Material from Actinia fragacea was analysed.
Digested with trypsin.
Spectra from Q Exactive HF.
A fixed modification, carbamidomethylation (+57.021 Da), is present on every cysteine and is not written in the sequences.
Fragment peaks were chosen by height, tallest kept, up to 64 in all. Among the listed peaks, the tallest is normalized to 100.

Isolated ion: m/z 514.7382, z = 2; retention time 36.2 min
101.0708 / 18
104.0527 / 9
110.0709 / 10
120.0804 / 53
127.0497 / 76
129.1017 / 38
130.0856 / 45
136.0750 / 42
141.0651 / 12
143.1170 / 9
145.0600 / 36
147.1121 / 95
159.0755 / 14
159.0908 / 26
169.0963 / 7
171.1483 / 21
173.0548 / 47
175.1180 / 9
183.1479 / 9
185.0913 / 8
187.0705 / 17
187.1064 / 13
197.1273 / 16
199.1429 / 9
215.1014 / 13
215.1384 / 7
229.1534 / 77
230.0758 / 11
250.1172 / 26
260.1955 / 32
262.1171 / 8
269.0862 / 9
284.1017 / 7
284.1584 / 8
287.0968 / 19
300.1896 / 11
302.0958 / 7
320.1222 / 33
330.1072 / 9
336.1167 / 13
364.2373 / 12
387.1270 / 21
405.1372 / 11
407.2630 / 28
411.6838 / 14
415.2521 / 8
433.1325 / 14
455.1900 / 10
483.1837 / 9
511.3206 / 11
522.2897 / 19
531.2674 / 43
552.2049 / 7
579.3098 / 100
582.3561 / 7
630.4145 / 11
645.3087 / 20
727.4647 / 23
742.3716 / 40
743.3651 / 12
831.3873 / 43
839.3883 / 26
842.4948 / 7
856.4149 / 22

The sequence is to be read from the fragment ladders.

Since the precursor at m/z 514.7382 has charge 2+, its neutral mass is 1027.462 Da.

Reading from the C-terminal end, the y series starts at water plus a proton (19.018):
y1 147.1121: +128.0943 = K
y2 260.1955: +113.0834 = L/I
y3 407.2630: +147.0675 = F
y4 522.2897: +115.0267 = D
y5 579.3098: +57.0201 = G
y6 742.3716: +163.0618 = Y
y7 856.4149: +114.0433 = N
Last y ion to MH+: 172.05 = a gap that could be D + G

b series, N-terminal end first, starting from the mass of a proton (1.007):
b2 173.0548: +172.0475 = a gap that could be D + G
b3 287.0968: +114.0420 = N

Partial sequence: [172.0475 Da]NYGDFLK. Leu and Ile weigh the same, so both are written L.

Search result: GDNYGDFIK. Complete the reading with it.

GD weighs 172.048, for the gap of 172.0475.
Total: 1027.461 Da calculated, 1027.462 Da from the precursor.

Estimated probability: 99%
Marked peaks:
120.08,imm. F
129.10,y1-H2O
130.09,y1-NH3
136.08,imm. Y
145.06,a2
147.11,y1
173.05,b2
230.08,int. DN
260.20,y2
269.09,b3-H2O
287.10,b3
320.12,int. GDF
336.12,int. YGD
407.26,y3
433.13,b4-NH3
483.18,int. YGDF
522.29,y4
579.31,y5
742.37,y6
839.39,y7-NH3
856.41,y7